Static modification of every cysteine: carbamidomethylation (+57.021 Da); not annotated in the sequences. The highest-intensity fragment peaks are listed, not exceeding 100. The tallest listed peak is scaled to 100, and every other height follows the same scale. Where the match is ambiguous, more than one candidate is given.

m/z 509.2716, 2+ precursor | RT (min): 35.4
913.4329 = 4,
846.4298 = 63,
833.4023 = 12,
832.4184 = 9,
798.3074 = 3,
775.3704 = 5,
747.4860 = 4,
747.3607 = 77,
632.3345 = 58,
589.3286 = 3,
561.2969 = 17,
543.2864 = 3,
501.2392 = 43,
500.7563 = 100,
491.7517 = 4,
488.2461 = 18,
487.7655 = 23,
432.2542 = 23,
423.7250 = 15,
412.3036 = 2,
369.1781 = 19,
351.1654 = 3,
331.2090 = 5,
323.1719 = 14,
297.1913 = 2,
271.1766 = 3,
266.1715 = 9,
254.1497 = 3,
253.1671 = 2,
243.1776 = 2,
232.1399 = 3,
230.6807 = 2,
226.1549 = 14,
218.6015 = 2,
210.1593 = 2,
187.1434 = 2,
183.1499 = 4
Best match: [+43.0058]-KVDAETVGR
Assignment confidence: 0.99
Theoretical neutral mass: 1016.5251 Da
Error: +3.5 ppm
Protein match: Uridine 5'-monophosphate synthase (UMPS, P11172)
Residues: 188-196
Species: Homo sapiens
Neutral mass: 1016.529 Da
Assigned peaks:
m/z 232.1399: y2
m/z 243.1776: a2
m/z 253.1671: b2-H2O
m/z 254.1497: b2-NH3
m/z 271.1766: b2
m/z 331.2090: y3
m/z 369.1781: b3-NH3
m/z 432.2542: y4
m/z 500.7563: precursor-NH3++
m/z 543.2864: y5-H2O
m/z 561.2969: y5
m/z 632.3345: y6
m/z 747.3607: y7
m/z 846.4298: y8

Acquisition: Organism: Homo sapiens. Sample details: run type: fraction series; material: cell lysate tryptic digest; method: 2D SCX-RP UHPLC-MS/MS, long gradients; fraction: SCX 10 mM salt step. The protease used was trypsin. The fragments were produced by HCD.